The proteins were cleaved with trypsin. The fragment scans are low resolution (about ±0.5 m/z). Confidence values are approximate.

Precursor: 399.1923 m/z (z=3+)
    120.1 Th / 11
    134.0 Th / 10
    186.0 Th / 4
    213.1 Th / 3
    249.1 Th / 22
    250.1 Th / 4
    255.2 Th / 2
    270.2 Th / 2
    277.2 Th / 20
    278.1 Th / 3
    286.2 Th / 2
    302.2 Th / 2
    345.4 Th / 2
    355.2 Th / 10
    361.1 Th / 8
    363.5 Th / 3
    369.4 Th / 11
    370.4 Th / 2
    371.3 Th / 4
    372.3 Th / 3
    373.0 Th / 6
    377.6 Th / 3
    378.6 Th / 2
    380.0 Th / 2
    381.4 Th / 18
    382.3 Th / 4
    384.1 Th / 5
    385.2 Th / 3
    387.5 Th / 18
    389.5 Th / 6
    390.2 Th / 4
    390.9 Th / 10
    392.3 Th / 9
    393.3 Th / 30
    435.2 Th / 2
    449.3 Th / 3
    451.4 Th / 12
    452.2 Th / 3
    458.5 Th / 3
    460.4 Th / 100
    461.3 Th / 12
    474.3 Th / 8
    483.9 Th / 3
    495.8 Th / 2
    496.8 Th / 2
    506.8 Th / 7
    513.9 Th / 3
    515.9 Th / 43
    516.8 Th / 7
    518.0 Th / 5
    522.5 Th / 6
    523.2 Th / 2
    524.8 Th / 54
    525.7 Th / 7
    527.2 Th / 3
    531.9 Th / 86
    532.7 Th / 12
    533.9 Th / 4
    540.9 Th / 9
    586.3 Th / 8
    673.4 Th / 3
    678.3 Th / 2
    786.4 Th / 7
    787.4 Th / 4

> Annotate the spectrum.
ion	m/z
y1 +D	134.0
y2 +D	249.1
y3 +W	435.2
y5 +KD	678.3
y7^2+ +IK	460.4
y8^2+ +E	524.8
b2 +FE	277.2
b3 +I	390.2
b6^2+ +KKD	381.4
b8^2+ +WD	531.9
b8^3+	355.2
y7-H2O^2+	451.4
y8-H2O^2+	515.9
prec-H2O^3+	393.3
Imm-F	120.1

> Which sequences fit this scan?
FEIKKDWDD
Confidence in the match: almost certain
Also possible: none in contention